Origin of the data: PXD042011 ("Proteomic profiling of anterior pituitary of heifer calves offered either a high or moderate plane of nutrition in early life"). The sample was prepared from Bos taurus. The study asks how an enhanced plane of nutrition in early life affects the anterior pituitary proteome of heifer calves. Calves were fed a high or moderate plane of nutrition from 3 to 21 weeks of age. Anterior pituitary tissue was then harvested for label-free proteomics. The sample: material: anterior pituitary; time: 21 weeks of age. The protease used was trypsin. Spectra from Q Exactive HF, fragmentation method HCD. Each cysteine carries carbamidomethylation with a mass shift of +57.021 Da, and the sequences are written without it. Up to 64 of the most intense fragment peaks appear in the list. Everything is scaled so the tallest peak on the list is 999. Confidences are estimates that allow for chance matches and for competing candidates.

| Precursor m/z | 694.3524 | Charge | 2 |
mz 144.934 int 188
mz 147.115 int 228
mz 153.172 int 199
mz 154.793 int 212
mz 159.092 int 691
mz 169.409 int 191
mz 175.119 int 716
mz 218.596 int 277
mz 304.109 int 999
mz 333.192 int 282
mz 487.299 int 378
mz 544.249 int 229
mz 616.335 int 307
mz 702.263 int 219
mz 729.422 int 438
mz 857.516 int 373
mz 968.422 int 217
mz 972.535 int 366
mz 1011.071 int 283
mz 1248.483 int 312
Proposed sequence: NDWDKLEGVGVR
Reliability: 99%
Mods: none | Calculated mass: 1386.6892 Da | Share of listed intensity explained: 46% | Bonds covered: 6 of 11 | Source protein: Podocalyxin (PODXL, F1MLI8) | Residues: 378-389 | Species: Bos taurus | Observed mass: 1386.690 Da | Residues whose order the peaks leave open: N1-W3, G8-V11
Peak annotations: y1 at 175.119 | imm(W) at 159.092 | y7 at 729.422 | y5 at 487.299 | y8 at 857.516 | y9 at 972.535 | y6 at 616.335